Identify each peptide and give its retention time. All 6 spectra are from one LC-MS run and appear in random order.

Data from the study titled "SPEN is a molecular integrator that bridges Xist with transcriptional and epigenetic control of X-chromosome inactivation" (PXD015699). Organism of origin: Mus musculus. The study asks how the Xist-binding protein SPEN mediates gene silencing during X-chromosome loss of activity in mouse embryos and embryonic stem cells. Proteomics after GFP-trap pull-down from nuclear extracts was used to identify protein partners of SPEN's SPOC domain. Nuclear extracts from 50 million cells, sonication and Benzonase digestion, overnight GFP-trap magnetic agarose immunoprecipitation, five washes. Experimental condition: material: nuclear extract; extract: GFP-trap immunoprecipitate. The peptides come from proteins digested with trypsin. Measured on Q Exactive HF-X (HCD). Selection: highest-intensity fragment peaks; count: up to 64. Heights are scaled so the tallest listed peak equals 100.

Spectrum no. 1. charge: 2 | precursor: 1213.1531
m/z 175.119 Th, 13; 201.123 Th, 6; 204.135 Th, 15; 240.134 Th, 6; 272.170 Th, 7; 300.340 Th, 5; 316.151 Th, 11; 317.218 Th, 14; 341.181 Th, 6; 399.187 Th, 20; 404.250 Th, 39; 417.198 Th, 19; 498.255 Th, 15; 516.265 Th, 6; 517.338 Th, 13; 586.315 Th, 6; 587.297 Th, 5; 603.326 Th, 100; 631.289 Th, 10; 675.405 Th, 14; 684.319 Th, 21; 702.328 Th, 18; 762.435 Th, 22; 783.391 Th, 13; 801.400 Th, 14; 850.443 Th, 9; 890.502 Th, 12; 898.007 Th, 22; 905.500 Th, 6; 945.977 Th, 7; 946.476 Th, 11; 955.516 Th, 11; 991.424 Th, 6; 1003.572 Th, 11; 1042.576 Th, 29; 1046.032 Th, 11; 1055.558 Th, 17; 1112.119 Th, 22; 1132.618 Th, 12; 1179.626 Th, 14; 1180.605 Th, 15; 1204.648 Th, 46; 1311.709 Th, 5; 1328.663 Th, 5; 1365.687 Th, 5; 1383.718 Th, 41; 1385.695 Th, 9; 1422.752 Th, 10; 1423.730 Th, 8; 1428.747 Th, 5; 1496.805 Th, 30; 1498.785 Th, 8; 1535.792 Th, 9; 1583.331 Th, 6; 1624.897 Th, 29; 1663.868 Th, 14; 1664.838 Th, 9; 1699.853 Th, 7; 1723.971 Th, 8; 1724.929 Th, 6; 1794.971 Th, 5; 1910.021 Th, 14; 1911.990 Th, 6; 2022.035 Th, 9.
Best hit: SDLTVDAVKLHNELQSGTLSLGK 99%
Fragment ions: 201.123 is internal TV, 204.135 is y2+, 316.151 is b3+, 317.218 is y3+, 399.187 is b4-H2O+, 404.250 is y4+, 417.198 is b4+, 498.255 is b5-H2O+, 516.265 is b5+, 517.338 is y5+, 631.289 is b6+, 675.405 is y7+, 684.319 is b7-H2O+, 702.328 is b7+, 762.435 is y8+, 783.391 is b8-H2O+, 801.400 is b8+, 890.502 is y9+, 898.007 is y17++, 945.977 is b18-H2O++, 946.476 is b18-NH3++, 955.516 is y18++, 1003.572 is y10+, 1042.576 is b10+, 1046.032 is b20-H2O++, 1112.119 is y21++, 1132.618 is y11+, 1179.626 is b11+, 1204.648 is prec-NH3++, 1383.718 is y13+, 1496.805 is y14+, 1535.792 is b14+, 1624.897 is y15+, 1663.868 is b15+, 1723.971 is y16+, 1910.021 is y18+, 2022.035 is b19+
RT (min): 67.9

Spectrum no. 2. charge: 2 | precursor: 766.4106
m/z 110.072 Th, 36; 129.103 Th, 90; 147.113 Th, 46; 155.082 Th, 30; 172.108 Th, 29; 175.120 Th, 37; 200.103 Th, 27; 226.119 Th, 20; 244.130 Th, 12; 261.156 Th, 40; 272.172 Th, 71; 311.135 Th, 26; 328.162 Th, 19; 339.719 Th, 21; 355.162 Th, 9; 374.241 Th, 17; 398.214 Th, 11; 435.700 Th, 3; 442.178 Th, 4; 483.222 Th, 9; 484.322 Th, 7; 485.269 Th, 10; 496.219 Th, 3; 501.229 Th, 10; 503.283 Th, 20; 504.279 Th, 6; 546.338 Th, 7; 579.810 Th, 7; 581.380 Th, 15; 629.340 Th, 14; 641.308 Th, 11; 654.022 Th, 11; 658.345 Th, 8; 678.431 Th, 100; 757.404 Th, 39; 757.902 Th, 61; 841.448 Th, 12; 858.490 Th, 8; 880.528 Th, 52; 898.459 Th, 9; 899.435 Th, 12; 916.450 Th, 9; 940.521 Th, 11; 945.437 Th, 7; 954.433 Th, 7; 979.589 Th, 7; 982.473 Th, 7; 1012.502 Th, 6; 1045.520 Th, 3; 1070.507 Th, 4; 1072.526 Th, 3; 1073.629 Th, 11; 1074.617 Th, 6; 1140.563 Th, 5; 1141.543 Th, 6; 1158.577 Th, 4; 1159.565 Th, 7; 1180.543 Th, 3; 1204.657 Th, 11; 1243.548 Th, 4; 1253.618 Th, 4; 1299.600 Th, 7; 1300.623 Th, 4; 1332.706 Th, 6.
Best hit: QAQMSKELIELNK 99%
Fragment ions: 129.103 is y1-H2O+, 147.113 is y1+, 172.108 is a2+, 200.103 is b2+, 244.130 is y2-NH3+, 261.156 is y2+, 311.135 is b3-NH3+, 328.162 is b3+, 374.241 is y3+, 442.178 is b4-NH3+, 485.269 is y4-H2O+, 503.283 is y4+, 658.345 is y11-NH3++, 757.404 is prec-H2O++, 757.902 is prec-NH3++, 858.490 is y7+, 898.459 is b8-H2O+, 899.435 is b8-NH3+, 916.450 is b8+, 1012.502 is b9-NH3+, 1073.629 is y9+, 1140.563 is b10-H2O+, 1141.543 is b10-NH3+, 1158.577 is b10+, 1204.657 is y10+, 1332.706 is y11+
RT (min): 41.8

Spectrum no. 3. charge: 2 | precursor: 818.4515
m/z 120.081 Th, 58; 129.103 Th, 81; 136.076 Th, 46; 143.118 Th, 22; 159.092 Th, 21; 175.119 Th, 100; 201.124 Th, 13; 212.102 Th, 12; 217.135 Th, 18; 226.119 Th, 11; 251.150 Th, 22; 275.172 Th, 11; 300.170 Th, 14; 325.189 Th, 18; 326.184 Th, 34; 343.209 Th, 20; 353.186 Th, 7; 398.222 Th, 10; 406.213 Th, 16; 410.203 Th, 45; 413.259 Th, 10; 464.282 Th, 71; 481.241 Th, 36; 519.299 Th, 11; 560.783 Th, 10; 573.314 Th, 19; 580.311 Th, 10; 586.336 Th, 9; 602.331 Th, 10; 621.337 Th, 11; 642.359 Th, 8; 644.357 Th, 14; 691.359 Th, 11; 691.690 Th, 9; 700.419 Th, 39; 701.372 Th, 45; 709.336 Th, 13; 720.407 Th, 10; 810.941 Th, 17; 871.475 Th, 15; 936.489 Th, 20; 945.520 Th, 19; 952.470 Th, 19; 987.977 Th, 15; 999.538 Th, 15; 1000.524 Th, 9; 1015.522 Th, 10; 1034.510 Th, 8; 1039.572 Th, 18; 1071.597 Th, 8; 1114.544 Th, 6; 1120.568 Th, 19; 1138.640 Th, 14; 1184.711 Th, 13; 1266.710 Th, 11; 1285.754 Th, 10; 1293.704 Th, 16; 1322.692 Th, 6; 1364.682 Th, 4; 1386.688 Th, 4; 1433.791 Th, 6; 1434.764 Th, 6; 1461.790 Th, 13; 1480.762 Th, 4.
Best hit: [-17.0265]-QGALGAVEARPFLPAR 99%
Fragment ions: 120.081 is immonium F, 175.119 is y1+, 212.102 is a3+, 325.189 is a4+, 326.184 is y3-NH3+, 343.209 is y3+, 353.186 is b4+, 410.203 is b5+, 464.282 is y8++, 481.241 is b6+, 580.311 is b7+, 586.336 is y5-NH3+, 642.359 is y12++, 700.419 is y6+, 936.489 is b10+, 1015.522 is b11-H2O+, 1039.572 is y9-NH3+, 1138.640 is y10-NH3+, 1266.710 is y12-NH3+, 1293.704 is b13+, 1433.791 is a15+, 1461.790 is b15+
RT (min): 71.2

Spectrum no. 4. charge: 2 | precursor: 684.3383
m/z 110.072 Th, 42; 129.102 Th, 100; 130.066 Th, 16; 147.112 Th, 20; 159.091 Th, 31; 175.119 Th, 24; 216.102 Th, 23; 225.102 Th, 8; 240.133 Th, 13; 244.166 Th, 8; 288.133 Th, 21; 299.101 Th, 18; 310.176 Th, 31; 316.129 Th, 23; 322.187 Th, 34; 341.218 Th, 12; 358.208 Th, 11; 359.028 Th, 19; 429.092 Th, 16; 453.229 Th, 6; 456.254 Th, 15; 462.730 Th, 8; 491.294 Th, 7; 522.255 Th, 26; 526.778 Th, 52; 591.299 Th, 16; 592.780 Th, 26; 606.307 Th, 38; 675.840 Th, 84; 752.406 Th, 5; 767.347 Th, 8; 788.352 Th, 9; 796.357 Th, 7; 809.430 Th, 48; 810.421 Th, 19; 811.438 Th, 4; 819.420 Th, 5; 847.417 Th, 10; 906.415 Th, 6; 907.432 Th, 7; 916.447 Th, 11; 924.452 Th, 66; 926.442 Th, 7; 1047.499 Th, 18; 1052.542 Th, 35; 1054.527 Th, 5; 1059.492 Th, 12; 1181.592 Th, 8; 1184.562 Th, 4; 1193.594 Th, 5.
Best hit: WEKDGFNSTRK 99%
Fragment ions: 129.102 is y1-H2O+, 147.112 is y1+, 159.091 is immonium W, 288.133 is a2+, 316.129 is b2+, 462.730 is y8++, 491.294 is y4+, 526.778 is y9++, 591.299 is y10++, 752.406 is y6+, 809.430 is y7+, 907.432 is y8-NH3+, 924.452 is y8+, 1052.542 is y9+, 1181.592 is y10+
RT (min): 22.9

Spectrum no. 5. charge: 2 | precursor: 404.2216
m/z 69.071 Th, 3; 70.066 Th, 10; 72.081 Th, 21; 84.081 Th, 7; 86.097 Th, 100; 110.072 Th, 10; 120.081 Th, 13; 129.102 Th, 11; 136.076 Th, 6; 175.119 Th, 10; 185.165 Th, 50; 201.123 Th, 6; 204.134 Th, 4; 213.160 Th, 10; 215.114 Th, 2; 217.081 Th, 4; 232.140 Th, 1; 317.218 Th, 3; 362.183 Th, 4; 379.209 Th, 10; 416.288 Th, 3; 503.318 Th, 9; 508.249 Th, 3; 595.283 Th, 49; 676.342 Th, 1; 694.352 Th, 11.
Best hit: LSVEGFR 95%; or LSVEFGR 5%
Fragment ions (top candidate): 72.081 is immonium V, 86.097 is immonium L/I, 120.081 is immonium F, 175.119 is y1+, 201.123 is b2+, 362.183 is y3-NH3+, 379.209 is y3+, 508.249 is y4+, 676.342 is y6-H2O+, 694.352 is y6+
RT (min): 32.4

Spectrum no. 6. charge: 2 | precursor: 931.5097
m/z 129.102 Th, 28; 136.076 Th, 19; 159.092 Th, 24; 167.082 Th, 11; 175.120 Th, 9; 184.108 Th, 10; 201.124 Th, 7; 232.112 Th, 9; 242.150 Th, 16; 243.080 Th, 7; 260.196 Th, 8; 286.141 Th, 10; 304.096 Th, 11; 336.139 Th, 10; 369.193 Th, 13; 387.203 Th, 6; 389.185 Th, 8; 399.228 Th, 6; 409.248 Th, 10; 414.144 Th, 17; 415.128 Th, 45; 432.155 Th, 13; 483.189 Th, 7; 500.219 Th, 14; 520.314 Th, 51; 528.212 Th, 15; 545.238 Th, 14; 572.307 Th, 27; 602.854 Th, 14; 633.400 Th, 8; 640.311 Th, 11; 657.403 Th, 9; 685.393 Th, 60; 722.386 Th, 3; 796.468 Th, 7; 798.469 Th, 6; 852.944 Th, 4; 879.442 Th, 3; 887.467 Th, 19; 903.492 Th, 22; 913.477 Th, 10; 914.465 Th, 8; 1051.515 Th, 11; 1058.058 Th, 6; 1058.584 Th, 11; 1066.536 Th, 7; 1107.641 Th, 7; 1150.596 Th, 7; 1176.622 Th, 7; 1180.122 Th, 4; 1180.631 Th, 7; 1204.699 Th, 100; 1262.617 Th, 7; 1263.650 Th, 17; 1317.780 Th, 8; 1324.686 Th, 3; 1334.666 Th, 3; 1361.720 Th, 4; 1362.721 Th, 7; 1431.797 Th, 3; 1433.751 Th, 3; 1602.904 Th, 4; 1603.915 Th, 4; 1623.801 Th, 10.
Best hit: QMGDLLPPTIYIPYLK 99%
Fragment ions: 129.102 is y1-H2O+, 136.076 is immonium Y, 232.112 is a2+, 243.080 is b2-NH3+, 260.196 is y2+, 286.141 is internal GDL, 304.096 is internal MGD, 409.248 is internal LPPT, 414.144 is b4-H2O+, 415.128 is b4-NH3+, 432.155 is b4+, 520.314 is y4+, 528.212 is b5-NH3+, 545.238 is b5+, 572.307 is internal PPTIY, 602.854 is y10++, 633.400 is y5+, 640.311 is b6-H2O+, 685.393 is internal PPTIYI, 796.468 is y6+, 1107.641 is y9+, 1204.699 is y10+, 1317.780 is y11+, 1324.686 is b12-H2O+, 1602.904 is y14+, 1603.915 is y14+ iso1
RT (min): 98.1